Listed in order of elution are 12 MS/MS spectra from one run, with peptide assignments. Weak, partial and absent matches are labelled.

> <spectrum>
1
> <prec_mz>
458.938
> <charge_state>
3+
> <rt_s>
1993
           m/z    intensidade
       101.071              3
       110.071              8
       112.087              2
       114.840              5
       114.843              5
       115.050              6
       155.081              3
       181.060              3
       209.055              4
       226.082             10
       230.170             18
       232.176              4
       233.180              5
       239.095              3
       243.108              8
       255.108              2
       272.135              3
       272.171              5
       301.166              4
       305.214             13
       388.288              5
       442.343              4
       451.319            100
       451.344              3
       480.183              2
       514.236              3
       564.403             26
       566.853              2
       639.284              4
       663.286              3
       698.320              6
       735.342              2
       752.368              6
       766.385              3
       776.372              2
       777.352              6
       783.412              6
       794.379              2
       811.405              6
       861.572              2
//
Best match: NQDRPSLLK[TMTpro]
Estimated probability: 0.99
Matched peaks: 451.319 -> y1 | 564.403 -> y2 | 861.572 -> y5 | 566.853 -> y7^2 | 243.108 -> b2 | 514.236 -> b4 | 698.320 -> b6 | 811.405 -> b7 | 226.082 -> b2-NH3 | 794.379 -> b7-NH3 | 783.412 -> a7 | 272.135 -> internal DR | 101.071 -> imm(Q) | 112.087 -> imm(R-NH3) | 305.214 -> tag ion

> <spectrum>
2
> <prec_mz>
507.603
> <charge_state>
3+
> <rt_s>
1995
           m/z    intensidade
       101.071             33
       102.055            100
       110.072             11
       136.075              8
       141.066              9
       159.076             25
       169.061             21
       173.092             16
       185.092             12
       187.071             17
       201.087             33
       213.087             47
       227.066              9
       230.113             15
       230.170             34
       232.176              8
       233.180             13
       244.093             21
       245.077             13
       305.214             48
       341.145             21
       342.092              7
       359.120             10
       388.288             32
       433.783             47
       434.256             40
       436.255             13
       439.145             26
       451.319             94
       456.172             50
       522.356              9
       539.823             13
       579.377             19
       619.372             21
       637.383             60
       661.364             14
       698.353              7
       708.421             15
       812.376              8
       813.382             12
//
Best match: [TMTpro]-MSSSDEGAK[TMTpro] isolated at M+1
Estimated probability: 0.99
Matched peaks: 451.319 -> y1 | 522.356 -> y2 | 579.377 -> y3 | 708.421 -> y4 | 436.255 -> b1 | 812.376 -> b5 | 102.055 -> imm(E) | 305.214 -> tag ion | 813.382 -> b5 isotope

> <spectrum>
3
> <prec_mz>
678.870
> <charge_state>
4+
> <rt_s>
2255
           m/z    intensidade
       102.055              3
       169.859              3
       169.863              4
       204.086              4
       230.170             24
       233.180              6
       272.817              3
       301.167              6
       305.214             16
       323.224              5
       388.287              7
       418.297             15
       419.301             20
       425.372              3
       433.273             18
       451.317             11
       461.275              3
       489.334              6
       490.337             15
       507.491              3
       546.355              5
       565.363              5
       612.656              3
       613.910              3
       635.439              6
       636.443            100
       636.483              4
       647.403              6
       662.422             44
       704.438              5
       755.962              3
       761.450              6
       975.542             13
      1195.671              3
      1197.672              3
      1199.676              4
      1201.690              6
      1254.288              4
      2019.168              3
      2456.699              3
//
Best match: [TMTpro]-QLTGGVDVERNSTEAERNK[TMTpro] isolated at M+1
Estimated probability: 0.98
Matched peaks: 451.317 -> y1 | 565.363 -> y2 | 461.275 -> y5^2 | 433.273 -> b1 | 546.355 -> b2 | 647.403 -> b3 | 761.450 -> b5 | 975.542 -> b7 | 102.055 -> imm(E) | 305.214 -> tag ion

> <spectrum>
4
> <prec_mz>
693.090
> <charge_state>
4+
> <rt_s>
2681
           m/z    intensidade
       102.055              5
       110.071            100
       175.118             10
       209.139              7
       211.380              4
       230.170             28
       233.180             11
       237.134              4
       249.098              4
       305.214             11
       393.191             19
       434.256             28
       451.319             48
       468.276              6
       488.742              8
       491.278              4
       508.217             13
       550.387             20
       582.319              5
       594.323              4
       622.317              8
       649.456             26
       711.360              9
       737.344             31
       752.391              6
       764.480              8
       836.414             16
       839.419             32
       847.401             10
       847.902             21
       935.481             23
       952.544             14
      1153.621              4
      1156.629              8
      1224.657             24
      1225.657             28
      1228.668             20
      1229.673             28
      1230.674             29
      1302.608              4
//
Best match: [TMTpro]-YNEQHVPGSPFTARVTGDDSMR isolated at M+1
Estimated probability: 0.90
Matched peaks: 175.118 -> y1 | 393.191 -> y3 | 508.217 -> y4 | 847.401 -> y16^2 | 468.276 -> b1 | 582.319 -> b2 | 711.360 -> b3 | 839.419 -> b4 | 488.742 -> b5^2 | 102.055 -> imm(E) | 110.071 -> imm(H) | 305.214 -> tag ion | 847.902 -> y16^2 isotope

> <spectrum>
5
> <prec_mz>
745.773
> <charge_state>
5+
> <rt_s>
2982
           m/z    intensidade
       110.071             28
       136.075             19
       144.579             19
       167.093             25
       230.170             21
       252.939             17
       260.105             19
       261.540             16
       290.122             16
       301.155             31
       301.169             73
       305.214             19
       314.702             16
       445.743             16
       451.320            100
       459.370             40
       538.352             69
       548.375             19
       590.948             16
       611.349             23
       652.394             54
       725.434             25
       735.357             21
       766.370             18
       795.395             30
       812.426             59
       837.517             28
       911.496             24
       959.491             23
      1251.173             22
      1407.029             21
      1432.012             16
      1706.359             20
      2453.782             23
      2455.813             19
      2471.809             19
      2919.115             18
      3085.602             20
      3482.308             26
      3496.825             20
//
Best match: [TMTpro]-DSNNLC[Carbamidomethyl]LHFNPRFNAHGDANTIVC[Carbamidomethyl]NSK[TMTpro] isolated at M+1
Estimated probability: 0.55
Matched peaks: 451.320 -> y1 | 538.352 -> y2 | 652.394 -> y3 | 812.426 -> y4 | 911.496 -> y5 | 735.357 -> b4 | 795.395 -> y4-NH3 | 110.071 -> imm(H) | 305.214 -> tag ion

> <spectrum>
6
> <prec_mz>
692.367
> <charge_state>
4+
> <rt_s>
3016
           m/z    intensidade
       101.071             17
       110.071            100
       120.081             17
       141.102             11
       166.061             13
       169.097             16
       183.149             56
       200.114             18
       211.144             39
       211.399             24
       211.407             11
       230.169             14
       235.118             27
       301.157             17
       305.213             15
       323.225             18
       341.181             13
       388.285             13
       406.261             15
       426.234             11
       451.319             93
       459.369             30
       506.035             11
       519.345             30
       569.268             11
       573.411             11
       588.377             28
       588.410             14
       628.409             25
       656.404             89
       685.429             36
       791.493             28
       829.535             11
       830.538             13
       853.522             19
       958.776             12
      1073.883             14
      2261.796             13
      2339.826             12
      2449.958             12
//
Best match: [TMTpro]-TLHPLLEDGC[Carbamidomethyl]IEDDPAPHK[TMTpro] isolated at M+1
Estimated probability: 0.90
Matched peaks: 451.319 -> y1 | 588.377 -> y2 | 685.429 -> y3 | 853.522 -> y5 | 406.261 -> b1 | 519.345 -> b2 | 656.404 -> b3 | 628.409 -> a3 | 141.102 -> internal PA-CO | 169.097 -> internal PA | 183.149 -> internal PL-CO | 211.144 -> internal PL | 235.118 -> internal HP | 110.071 -> imm(H) | 305.213 -> tag ion

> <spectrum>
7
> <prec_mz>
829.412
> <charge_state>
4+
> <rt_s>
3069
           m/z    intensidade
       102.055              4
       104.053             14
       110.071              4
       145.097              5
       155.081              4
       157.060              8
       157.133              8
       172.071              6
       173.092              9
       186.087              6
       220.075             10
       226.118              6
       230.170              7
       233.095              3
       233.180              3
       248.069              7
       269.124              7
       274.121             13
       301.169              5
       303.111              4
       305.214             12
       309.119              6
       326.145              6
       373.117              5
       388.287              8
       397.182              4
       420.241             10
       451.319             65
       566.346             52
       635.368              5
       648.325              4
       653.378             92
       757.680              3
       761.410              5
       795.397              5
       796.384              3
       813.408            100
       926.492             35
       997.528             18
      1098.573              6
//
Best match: [TMTpro]-DNNLVRHLDAC[Carbamidomethyl]ETMGNATAIC[Carbamidomethyl]SDK[TMTpro] isolated at M+1
Estimated probability: 0.90
Matched peaks: 451.319 -> y1 | 566.346 -> y2 | 653.378 -> y3 | 813.408 -> y4 | 926.492 -> y5 | 997.528 -> y6 | 1098.573 -> y7 | 420.241 -> b1 | 648.325 -> b3 | 761.410 -> b4 | 635.368 -> y3-H2O | 795.397 -> y4-H2O | 796.384 -> y4-NH3 | 145.097 -> internal AT-CO | 155.081 -> internal AT-H2O | 172.071 -> internal GN | 173.092 -> internal AT | 186.087 -> internal NA | 220.075 -> internal C[Carbamidomethyl]S-CO | 233.095 -> internal TM | 248.069 -> internal C[Carbamidomethyl]S | 274.121 -> internal IC[Carbamidomethyl] | 303.111 -> internal MGN | 102.055 -> imm(E) | 104.053 -> imm(M) | 110.071 -> imm(H) | 305.214 -> tag ion

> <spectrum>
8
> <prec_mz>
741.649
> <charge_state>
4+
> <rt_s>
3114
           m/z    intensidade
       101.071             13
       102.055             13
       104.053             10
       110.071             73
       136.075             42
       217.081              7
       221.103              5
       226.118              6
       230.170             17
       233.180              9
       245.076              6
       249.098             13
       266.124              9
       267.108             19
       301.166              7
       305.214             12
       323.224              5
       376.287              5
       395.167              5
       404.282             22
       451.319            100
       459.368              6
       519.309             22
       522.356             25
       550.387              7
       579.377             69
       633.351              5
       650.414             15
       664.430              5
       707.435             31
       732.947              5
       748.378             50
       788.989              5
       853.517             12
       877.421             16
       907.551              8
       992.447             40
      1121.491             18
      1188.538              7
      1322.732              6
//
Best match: [TMTpro]-VDNDEN[Deamidated]EHQLSLRTVSLGAGAK[TMTpro] isolated at M+1
Estimated probability: 0.90
Matched peaks: 451.319 -> y1 | 522.356 -> y2 | 579.377 -> y3 | 650.414 -> y4 | 707.435 -> y5 | 907.551 -> y7 | 788.989 -> y13^2 | 404.282 -> b1 | 519.309 -> b2 | 633.351 -> b3 | 748.378 -> b4 | 877.421 -> b5 | 992.447 -> b6 | 1121.491 -> b7 | 376.287 -> a1 | 217.081 -> internal DE-CO | 245.076 -> internal DE | 249.098 -> internal EH-H2O | 266.124 -> internal HQ | 267.108 -> internal EH | 395.167 -> internal EHQ | 101.071 -> imm(Q) | 102.055 -> imm(E) | 110.071 -> imm(H) | 305.214 -> tag ion

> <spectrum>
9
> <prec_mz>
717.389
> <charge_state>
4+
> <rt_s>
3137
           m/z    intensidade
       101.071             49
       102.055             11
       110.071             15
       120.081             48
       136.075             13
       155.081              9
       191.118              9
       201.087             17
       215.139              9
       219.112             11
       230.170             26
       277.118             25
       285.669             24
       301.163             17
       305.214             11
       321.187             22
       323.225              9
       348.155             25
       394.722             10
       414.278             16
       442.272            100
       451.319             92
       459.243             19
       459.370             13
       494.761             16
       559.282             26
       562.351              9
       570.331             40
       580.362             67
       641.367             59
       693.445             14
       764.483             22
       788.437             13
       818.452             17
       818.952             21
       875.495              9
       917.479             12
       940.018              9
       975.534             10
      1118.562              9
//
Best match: [TMTpro]-HQAFEAELSANQSRIDALEK[TMTpro] isolated at M+1
Estimated probability: 0.95
Matched peaks: 451.319 -> y1 | 580.362 -> y2 | 693.445 -> y3 | 764.483 -> y4 | 818.452 -> y12^2 | 442.272 -> b1 | 570.331 -> b2 | 285.669 -> b2^2 | 641.367 -> b3 | 321.187 -> b3^2 | 788.437 -> b4 | 394.722 -> b4^2 | 917.479 -> b5 | 459.243 -> b5^2 | 494.761 -> b6^2 | 559.282 -> b7^2 | 562.351 -> y2-H2O | 414.278 -> a1 | 191.118 -> internal AF-CO | 201.087 -> internal EA | 219.112 -> internal AF | 277.118 -> internal FE | 348.155 -> internal AFE | 101.071 -> imm(Q) | 102.055 -> imm(E) | 110.071 -> imm(H) | 120.081 -> imm(F) | 305.214 -> tag ion | 818.952 -> y12^2 isotope

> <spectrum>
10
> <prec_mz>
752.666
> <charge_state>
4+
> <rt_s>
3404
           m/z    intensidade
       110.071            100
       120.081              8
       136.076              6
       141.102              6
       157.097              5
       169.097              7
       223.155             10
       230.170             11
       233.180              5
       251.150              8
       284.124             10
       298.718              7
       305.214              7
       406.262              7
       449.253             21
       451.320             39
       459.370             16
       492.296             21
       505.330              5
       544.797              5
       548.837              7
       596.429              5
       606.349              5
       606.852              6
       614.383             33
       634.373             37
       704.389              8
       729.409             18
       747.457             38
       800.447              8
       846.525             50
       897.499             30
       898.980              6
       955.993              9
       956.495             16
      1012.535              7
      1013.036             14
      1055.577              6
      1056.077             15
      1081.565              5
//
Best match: [TMTpro]-TVEIVHIDIADRSQVEPADYK[TMTpro] isolated at M+1
Estimated probability: 0.99
Matched peaks: 451.320 -> y1 | 614.383 -> y2 | 729.409 -> y3 | 800.447 -> y4 | 897.499 -> y5 | 449.253 -> y5^2 | 955.993 -> y14^2 | 1012.535 -> y15^2 | 406.262 -> b1 | 505.330 -> b2 | 634.373 -> b3 | 747.457 -> b4 | 846.525 -> b5 | 492.296 -> b6^2 | 548.837 -> b7^2 | 606.349 -> b8^2 | 1055.577 -> b16^2 | 141.102 -> internal PA-CO | 169.097 -> internal PA | 223.155 -> internal HI-CO | 251.150 -> internal HI | 284.124 -> internal PAD | 110.071 -> imm(H) | 136.076 -> imm(Y) | 305.214 -> tag ion | 606.852 -> b8^2 isotope | 956.495 -> y14^2 isotope | 1013.036 -> y15^2 isotope | 1056.077 -> b16^2 isotope

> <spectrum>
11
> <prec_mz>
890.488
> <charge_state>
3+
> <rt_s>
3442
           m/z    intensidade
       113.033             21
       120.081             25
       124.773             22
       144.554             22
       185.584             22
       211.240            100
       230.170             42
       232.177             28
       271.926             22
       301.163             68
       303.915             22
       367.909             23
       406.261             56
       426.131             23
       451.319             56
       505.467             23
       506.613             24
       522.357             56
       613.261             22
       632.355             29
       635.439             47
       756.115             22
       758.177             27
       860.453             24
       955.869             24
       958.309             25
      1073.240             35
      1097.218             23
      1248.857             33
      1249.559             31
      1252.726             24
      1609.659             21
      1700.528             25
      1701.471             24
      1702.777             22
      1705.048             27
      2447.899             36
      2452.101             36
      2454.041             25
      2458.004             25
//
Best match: [TMTpro]-TPEERSLPSDLAFNGDLAK[TMTpro] isolated at M+1
Estimated probability: 0.90
Matched peaks: 451.319 -> y1 | 522.357 -> y2 | 635.439 -> y3 | 1252.726 -> y9 | 406.261 -> b1 | 632.355 -> b3 | 120.081 -> imm(F)

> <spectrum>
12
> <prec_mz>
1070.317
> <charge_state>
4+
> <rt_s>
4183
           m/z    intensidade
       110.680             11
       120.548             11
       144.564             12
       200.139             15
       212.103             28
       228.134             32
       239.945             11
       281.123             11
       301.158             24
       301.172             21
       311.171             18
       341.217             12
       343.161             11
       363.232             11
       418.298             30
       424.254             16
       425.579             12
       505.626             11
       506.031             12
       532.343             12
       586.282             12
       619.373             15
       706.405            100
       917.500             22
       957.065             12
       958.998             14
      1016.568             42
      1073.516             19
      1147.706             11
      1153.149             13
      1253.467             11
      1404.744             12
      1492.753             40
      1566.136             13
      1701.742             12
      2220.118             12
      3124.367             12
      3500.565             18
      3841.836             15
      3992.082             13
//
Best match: [TMTpro]-INSSPNVNTTASGVEDLNIIQVTIPDDDNERLSK[TMTpro] isolated at M+1
Estimated probability: 0.55
Matched peaks: 1492.753 -> y10 | 418.298 -> b1 | 532.343 -> b2 | 619.373 -> b3 | 706.405 -> b4 | 917.500 -> b6 | 1016.568 -> b7 | 958.998 -> y14-NH3^2 | 311.171 -> internal PNV | 341.217 -> internal LNI | 343.161 -> internal DLN

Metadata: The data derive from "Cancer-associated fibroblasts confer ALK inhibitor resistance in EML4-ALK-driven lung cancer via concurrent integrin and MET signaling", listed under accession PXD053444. The biological source of the sample is Homo sapiens. The sample: run type: fraction series; extract: whole proteome (no phospho-enrichment); tmt channels: vehicle (DMSO) or ALK inhibitor (AL1), monoculture or coculture with fibroblasts, 4 replicates each; fraction: 11. Protein digestion was performed with trypsin. The measurements used Q Exactive as the mass spectrometer and HCD for fragmentation.